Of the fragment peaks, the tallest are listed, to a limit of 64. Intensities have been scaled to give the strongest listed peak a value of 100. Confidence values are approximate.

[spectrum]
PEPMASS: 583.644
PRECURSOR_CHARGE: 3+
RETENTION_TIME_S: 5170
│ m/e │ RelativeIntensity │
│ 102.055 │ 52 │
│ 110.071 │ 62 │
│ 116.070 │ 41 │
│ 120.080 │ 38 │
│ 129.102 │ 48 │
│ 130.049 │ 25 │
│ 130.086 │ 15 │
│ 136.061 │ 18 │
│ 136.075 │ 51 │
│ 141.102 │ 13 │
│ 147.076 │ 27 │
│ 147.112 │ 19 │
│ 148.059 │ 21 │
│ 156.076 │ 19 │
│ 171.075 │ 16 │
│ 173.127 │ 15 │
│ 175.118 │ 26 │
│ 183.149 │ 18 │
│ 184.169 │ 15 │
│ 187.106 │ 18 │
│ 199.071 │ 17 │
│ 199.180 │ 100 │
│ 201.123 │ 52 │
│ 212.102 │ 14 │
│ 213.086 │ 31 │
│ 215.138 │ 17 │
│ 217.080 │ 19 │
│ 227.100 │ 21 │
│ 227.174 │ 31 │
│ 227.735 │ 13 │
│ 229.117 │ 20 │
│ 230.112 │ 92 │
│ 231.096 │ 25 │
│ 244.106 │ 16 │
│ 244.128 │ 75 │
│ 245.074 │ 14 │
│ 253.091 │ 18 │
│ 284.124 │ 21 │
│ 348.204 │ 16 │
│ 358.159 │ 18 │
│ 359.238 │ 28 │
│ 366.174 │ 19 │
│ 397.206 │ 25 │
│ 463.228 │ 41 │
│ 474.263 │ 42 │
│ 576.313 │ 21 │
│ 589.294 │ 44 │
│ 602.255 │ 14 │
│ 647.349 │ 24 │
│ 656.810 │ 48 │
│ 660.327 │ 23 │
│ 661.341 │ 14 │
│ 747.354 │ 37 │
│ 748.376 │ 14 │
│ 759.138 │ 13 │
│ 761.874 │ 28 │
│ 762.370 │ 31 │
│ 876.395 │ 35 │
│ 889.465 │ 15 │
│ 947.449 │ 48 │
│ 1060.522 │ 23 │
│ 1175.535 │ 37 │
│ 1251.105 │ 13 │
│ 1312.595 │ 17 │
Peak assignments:
m/z 102.055: Imm-E
m/z 110.071: Imm-H
m/z 175.118: y1+
m/z 199.180: a2+
m/z 227.174: b2+
m/z 348.204: internal PLH
m/z 359.238: y3+
m/z 366.174: internal LHD
m/z 463.228: internal PLHD
m/z 474.263: y4+
m/z 576.313: internal PLHDL
m/z 589.294: y5+
m/z 647.349: internal PLHDLA
m/z 656.810: y12++
m/z 660.327: y6+
m/z 747.354: y7+
m/z 761.874: y14++
m/z 762.370: y14++ isotope
m/z 876.395: y8+
m/z 947.449: y9+
m/z 1060.522: y10+
m/z 1175.535: y11+
m/z 1312.595: y12+
Sequence: LLPLHDLAESADDIAR (0.99)
Elemental formula: C76H125N21O26 | Theoretical neutral mass: 1747.9105 Da | Matched intensity: 45% | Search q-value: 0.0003 | Measured neutral mass: 1747.910 Da

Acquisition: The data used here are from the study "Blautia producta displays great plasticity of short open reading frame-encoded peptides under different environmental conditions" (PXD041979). The specimen is from Blautia producta ATCC 27340 = DSM 2950. These conditions combined YCFA or BHI medium, different pH values and supplements (yeast extract, short-chain fatty acids or LPS). Full proteomes and low-molecular-weight fractions (after acidic or basic depletion of large proteins) were analysed by bottom-up proteomics, and two conditions were also analysed by top-down proteomics. Sample conditions: strain: DSM 2950; genome: CP039126; material: cells; time: exponential phase; medium: YCFA; extract: low-molecular-weight fraction, basic depletion (ACN/TEAB). The protease used was trypsin. Fragmentation | HCD.